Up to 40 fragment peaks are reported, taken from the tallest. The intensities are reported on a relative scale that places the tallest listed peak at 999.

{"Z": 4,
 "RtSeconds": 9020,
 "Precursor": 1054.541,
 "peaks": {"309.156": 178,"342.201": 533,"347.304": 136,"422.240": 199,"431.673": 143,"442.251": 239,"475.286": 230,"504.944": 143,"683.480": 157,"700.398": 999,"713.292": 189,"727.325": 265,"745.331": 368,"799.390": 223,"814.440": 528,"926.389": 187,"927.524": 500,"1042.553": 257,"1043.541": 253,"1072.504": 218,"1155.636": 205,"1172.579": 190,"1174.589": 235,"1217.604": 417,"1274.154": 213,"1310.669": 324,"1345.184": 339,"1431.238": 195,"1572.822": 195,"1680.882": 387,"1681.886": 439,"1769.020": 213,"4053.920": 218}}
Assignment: DLISDSNPMVVANAVAALSEIAESHPNSNLLDLNPQTINK - 0.90
Elemental formula: C180H296N50O64S | Calculated mass: 4214.1165 Da | Share of listed intensity explained: 62% | Source protein: AP complex subunit beta (AP1B1, A0A671V489) | Position in protein: 184-223 | Species: Sparus aurata | Order not fixed by the main ion series: D1-I3, S4-N7, P8-V10, V11-V15, S19-H25, P26-L30, P35-Q36, T37-K40
Ions assigned:
- 475.286: y4
- 700.398: y6
- 814.440: y7
- 927.524: y8
- 1042.553: y9
- 1155.636: y10
- 1680.882: y15
- 1217.604: y22++
- 1274.154: y23++
- 1345.184: y25++
- 342.201: b3
- 745.331: b7
- 1072.504: b10
- 727.325: b7-H2O
- 1681.886: y15 M+1

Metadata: Source organism: Sparus aurata. Experimental condition: material: liver; trial: net handling; time: 45 days. Digestion enzyme: trypsin. MS used: Q Exactive.